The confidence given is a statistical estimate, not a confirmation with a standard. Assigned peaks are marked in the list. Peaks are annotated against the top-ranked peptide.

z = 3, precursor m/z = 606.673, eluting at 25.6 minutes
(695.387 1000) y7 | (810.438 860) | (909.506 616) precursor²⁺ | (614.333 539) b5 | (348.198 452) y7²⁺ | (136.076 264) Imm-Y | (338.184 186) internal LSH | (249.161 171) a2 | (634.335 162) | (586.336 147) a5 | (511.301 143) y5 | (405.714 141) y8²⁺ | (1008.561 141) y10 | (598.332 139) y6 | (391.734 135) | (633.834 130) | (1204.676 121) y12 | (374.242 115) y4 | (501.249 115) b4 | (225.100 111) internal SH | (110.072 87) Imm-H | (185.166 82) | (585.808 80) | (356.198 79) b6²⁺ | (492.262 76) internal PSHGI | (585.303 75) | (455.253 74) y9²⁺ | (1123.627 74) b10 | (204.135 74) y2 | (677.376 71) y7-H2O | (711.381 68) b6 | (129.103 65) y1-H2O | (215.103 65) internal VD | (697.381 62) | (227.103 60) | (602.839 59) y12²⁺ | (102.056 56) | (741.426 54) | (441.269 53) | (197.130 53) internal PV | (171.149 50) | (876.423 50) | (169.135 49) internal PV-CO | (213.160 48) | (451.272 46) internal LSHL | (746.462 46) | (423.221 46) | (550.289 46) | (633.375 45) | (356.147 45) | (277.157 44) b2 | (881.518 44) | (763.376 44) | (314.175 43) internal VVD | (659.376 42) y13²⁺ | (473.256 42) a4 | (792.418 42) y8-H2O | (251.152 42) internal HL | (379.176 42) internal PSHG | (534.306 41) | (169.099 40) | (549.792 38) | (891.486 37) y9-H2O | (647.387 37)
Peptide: YLSHLPVVVDPSHGIGK - 0.99
Modifications: none
Molecular formula: C84H132N22O23
Calculated mass: 1816.9836 Da
Matched intensity: 70%
Protein: 3-deoxy-D-arabinoheptulosonate-7-phosphate synthase (SAMN02745219_02016, A0A1M6HH23)
Order not fixed by the main ion series: Y1-L2, S3-H4, G14-I15, G16-K17

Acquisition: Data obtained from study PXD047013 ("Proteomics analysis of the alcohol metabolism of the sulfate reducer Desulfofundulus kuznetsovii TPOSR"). Sample species: Desulfofundulus sp. TPOSR. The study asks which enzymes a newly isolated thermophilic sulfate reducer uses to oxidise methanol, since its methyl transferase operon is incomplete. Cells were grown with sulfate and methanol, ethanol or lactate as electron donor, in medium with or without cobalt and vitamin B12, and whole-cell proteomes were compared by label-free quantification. Sample conditions: strain: TPOSR (DSM 110707); genome: GCF_011393055.1; material: cells; treatment: methanol (20 mM) as electron donor; time: mid-exponential phase. Peptides were generated by digestion with trypsin. The spectra come from Orbitrap Exploris 480, and fragmentation was by HCD.